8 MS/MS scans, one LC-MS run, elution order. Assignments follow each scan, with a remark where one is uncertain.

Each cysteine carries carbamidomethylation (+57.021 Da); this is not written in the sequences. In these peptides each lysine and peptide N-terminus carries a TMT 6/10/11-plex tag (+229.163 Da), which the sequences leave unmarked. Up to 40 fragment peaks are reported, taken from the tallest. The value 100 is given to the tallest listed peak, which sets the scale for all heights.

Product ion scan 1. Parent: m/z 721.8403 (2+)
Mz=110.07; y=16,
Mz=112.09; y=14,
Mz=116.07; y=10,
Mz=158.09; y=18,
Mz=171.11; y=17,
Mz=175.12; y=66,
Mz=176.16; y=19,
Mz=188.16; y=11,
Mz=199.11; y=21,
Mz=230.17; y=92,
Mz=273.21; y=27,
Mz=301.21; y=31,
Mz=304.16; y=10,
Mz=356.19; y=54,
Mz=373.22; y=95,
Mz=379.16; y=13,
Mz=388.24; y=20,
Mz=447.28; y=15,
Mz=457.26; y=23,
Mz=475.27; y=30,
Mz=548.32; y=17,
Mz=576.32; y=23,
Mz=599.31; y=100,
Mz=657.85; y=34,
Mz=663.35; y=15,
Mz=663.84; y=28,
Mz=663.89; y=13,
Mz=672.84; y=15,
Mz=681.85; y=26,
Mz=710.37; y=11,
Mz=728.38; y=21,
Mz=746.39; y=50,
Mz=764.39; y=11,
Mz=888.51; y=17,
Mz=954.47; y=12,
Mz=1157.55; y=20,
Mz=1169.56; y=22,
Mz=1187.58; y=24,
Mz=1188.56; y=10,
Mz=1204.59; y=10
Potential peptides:
#1 ASSTST[Phospho]PEPTR | 98%
Calculated monoisotopic mass: 1441.6653 Da
Precursor error: +0.5 ppm
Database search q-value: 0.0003
Measured neutral mass: 1441.666 Da
Fragment assignments: 112.09: Imm-R-NH3; 158.09: y1-NH3; 171.11: PT-CO internal; 175.12: y1; 199.11: PT internal; 230.17: intact tag; 273.21: a1; 301.21: b1; 356.19: y3-NH3; 373.22: y3; 388.24: b2; 447.28: a3; 457.26: b3-H2O; 475.27: b3; 548.32: a4; 576.32: b4; 599.31: y5; 663.35: b5; 672.84: precursor-H3PO4++; 746.39: b6-H3PO4

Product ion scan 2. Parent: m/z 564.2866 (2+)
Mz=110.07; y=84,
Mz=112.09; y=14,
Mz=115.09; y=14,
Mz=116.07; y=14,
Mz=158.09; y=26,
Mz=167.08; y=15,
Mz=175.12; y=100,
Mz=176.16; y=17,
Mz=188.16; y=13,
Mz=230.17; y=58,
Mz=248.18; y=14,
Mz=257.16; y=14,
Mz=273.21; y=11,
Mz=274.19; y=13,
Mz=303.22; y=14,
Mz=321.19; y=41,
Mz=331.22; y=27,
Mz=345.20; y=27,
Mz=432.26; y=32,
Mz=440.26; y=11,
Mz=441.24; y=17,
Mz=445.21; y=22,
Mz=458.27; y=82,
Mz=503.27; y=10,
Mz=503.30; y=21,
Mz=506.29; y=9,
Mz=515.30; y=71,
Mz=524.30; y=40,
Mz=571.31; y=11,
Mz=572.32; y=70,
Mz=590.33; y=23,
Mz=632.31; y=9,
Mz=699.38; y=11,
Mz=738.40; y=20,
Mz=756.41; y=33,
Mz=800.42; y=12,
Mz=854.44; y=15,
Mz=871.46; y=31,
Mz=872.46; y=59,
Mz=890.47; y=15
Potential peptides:
#1 TTAS[Phospho]PSVR | 95%
Calculated monoisotopic mass: 1126.5586 Da
Precursor error: +0.0 ppm
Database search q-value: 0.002
Measured neutral mass: 1126.559 Da
Fragment assignments: 112.09: Imm-R-NH3; 158.09: y1-NH3; 175.12: y1; 230.17: intact tag; 257.16: y2-NH3; 274.19: y2; 303.22: a1; 331.22: b1; 432.26: b2; 440.26: y4-H2O; 441.24: y4-NH3; 458.27: y4; 503.30: b3; 515.30: precursor-H3PO4++; 572.32: b4-H3PO4; 699.38: y7-H3PO4; 756.41: b6-H3PO4

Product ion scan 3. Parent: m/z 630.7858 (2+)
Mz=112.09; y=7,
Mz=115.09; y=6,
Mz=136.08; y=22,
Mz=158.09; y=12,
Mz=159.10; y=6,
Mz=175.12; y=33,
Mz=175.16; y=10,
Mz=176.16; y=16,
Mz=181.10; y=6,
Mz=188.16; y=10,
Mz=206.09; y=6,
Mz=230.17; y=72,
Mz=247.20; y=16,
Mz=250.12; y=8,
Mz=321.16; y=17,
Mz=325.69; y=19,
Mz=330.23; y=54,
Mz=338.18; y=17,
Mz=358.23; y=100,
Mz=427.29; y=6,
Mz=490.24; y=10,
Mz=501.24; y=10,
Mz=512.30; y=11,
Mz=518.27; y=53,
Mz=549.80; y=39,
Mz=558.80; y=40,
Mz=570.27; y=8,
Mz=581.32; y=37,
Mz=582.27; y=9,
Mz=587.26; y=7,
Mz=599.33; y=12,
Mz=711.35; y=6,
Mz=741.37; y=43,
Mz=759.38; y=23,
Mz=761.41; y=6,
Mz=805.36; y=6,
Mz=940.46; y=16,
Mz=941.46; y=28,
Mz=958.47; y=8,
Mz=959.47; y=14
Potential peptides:
#1 QPGS[Phospho]PM[Oxidation]YR | 99%
Calculated monoisotopic mass: 1259.5573 Da
Precursor error: -0.2 ppm
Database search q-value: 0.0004
Measured neutral mass: 1259.557 Da
Fragment assignments: 112.09: Imm-R-NH3; 136.08: Imm-Y; 158.09: y1-NH3; 175.12: y1; 230.17: intact tag; 321.16: y2-NH3; 330.23: a1; 338.18: y2; 358.23: b1; 427.29: a2; 512.30: b3; 518.27: y4-CH4SO; 581.32: b4-H3PO4; 582.27: y4; 805.36: y7-H3PO4

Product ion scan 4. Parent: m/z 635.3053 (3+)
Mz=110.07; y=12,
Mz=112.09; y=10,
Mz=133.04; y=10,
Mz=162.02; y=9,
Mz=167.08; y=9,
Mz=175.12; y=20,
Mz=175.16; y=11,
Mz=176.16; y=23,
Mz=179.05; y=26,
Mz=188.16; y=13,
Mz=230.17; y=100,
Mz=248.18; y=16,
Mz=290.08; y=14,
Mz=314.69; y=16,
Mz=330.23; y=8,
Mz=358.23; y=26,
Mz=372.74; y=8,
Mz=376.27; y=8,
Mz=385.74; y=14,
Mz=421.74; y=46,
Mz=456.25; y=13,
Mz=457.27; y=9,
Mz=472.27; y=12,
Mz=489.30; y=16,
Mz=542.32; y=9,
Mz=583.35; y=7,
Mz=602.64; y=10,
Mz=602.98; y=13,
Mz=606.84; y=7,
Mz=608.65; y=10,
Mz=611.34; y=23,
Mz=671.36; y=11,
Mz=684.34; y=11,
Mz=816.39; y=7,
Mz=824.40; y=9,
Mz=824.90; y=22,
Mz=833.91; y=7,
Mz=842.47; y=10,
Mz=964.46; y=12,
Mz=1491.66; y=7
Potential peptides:
#1 QNRVDS[Phospho]KETEC | 60%
#2 QNRVDSKET[Phospho]EC | 35%
Localization is not certain.
Measured neutral mass: 1902.894 Da
Fragment assignments (best match): 112.09: Imm-R-NH3; 133.04: Imm-C(cam); 179.05: y1; 230.17: intact tag; 290.08: y2-H2O; 314.69: b3++; 330.23: a1; 358.23: b1; 421.74: b5++; 456.25: b6-H3PO4++; 472.27: b2; 602.64: precursor-H3PO4+++; 602.98: precursor-H3PO4+++ 13C; 611.34: b3-NH3; 842.47: b5; 964.46: y6-H3PO4

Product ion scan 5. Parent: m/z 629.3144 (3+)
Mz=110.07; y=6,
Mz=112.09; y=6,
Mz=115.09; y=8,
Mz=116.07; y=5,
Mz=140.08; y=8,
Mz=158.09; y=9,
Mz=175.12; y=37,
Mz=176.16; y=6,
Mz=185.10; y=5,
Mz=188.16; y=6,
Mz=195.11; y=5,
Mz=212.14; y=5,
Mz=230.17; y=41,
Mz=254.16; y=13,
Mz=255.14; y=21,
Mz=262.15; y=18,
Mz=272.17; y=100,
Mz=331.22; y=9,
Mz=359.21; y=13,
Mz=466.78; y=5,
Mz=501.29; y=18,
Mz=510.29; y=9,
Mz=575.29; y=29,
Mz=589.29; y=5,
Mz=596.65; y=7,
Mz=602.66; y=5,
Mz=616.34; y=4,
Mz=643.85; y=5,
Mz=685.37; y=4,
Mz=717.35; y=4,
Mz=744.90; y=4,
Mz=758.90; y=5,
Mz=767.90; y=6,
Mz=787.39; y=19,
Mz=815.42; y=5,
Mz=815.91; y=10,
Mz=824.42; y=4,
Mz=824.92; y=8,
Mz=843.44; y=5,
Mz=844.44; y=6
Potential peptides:
#1 ETDKS[Phospho]PTSTEPR | 98%
Calculated monoisotopic mass: 1884.9236 Da
Precursor error: -1.2 ppm
Measured neutral mass: 1884.921 Da
Fragment assignments: 112.09: Imm-R-NH3; 158.09: y1-NH3; 175.12: y1; 230.17: intact tag; 254.16: y2-H2O; 255.14: y2-NH3; 272.17: y2; 331.22: a1; 359.21: b1; 466.78: b4++; 501.29: b5-H3PO4++; 575.29: b3; 589.29: y5; 596.65: precursor-H3PO4+++; 643.85: b8-H3PO4++; 758.90: b10-H3PO4++; 787.39: y7

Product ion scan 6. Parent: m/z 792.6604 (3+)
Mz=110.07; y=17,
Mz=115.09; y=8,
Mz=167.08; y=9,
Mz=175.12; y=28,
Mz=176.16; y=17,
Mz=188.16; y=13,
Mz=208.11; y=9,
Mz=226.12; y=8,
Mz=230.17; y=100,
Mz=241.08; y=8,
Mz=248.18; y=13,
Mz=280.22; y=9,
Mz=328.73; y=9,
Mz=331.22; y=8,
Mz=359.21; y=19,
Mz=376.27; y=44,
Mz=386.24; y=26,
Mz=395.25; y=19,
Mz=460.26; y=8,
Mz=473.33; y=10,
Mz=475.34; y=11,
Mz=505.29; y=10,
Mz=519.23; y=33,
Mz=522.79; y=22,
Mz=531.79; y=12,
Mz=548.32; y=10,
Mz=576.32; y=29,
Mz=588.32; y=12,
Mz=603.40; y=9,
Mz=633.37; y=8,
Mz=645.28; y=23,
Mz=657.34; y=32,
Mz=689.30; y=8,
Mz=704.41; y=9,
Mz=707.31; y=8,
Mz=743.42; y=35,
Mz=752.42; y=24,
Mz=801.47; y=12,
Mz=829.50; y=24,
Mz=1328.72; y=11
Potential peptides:
#1 KS[Phospho]DASDMNS[Phospho]DTSPSCR | 40%
#2 KS[Phospho]DASDMNSDTS[Phospho]PSCR | 25%
#3 KSDAS[Phospho]DMNS[Phospho]DTSPSCR | 10%
#4 KSDAS[Phospho]DMNSDTS[Phospho]PSCR | 5%
Localization is not certain.
Measured neutral mass: 2374.959 Da
Fragment assignments (best match): 175.12: y1; 230.17: intact tag; 328.73: b2-H3PO4++; 386.24: b3-H3PO4++; 519.23: y4; 522.79: b6-H3PO4++; 588.32: b7-H3PO4++; 689.30: y6-H2O; 707.31: y6

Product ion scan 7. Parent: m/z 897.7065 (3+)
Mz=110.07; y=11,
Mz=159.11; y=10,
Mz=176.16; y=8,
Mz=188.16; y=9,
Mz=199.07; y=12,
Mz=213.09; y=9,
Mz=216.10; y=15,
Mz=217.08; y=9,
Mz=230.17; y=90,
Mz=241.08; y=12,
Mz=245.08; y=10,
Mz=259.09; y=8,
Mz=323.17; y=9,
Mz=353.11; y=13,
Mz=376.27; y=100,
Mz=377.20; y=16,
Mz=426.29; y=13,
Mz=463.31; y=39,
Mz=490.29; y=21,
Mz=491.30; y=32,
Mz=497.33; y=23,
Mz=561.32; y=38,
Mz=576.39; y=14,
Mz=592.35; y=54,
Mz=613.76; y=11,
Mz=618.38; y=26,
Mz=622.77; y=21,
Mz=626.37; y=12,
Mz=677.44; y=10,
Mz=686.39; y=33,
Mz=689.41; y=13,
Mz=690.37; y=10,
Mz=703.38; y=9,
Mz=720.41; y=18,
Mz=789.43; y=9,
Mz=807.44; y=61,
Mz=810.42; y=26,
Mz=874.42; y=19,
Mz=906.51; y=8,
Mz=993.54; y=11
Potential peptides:
#1 M[Oxidation]LAES[Phospho]DES[Phospho]GDEESVSQTDK | 95%
Calculated monoisotopic mass: 2690.0961 Da
Precursor error: +0.6 ppm
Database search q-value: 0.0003
Measured neutral mass: 2690.098 Da
Fragment assignments: 199.07: ES-H2O internal; 216.10: SQ internal; 217.08: ES internal; 230.17: intact tag; 241.08: EE-H2O internal; 245.08: DE internal; 259.09: EE internal; 376.27: y1; 377.20: b1; 426.29: b2-CH4SO; 490.29: b2; 491.30: y2; 497.33: b3-CH4SO; 561.32: b3; 592.35: y3; 626.37: b4-CH4SO; 690.37: b4; 703.38: y4-NH3; 720.41: y4; 789.43: y5-H2O; 807.44: y5; 874.42: b6-H3PO4; 906.51: y6; 993.54: y7

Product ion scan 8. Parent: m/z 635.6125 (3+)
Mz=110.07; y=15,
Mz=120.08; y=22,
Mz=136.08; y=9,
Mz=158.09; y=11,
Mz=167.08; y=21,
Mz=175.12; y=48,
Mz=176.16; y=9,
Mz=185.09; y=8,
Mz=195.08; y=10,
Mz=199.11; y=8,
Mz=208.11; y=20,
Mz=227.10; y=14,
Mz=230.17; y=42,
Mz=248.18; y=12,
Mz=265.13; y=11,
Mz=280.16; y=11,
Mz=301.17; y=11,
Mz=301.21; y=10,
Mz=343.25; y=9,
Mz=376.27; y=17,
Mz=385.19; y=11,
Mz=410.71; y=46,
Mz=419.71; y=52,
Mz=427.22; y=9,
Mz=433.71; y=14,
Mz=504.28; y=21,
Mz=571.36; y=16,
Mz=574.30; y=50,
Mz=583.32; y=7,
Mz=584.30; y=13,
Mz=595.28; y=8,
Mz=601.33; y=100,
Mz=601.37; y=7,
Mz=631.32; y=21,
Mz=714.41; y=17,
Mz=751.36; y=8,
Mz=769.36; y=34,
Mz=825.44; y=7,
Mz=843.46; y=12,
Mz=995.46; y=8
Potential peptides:
#1 ATGDGS[Phospho]S[Phospho]PELPSLER | 99%
Calculated monoisotopic mass: 1903.8169 Da
Precursor error: -0.6 ppm
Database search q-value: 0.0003
Measured neutral mass: 1903.816 Da
Fragment assignments: 158.09: y1-NH3; 167.08: PS-H2O internal; 175.12: y1; 185.09: PS internal; 199.11: PE-CO internal; 227.10: PE internal; 230.17: intact tag; 301.17: y5++; 301.21: b1; 427.22: ELPS internal; 504.28: y4; 574.30: b4; 583.32: y5-H2O; 584.30: y5-NH3; 601.33: y5; 631.32: b5; 714.41: y6; 825.44: y7-H2O; 843.46: y7

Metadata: Taxon: Homo sapiens. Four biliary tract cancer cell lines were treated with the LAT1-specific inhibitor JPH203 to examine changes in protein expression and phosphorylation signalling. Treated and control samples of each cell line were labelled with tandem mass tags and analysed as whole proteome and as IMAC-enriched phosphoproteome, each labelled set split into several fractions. Digestion enzyme: trypsin. Measurements were performed with Q Exactive as the instrument.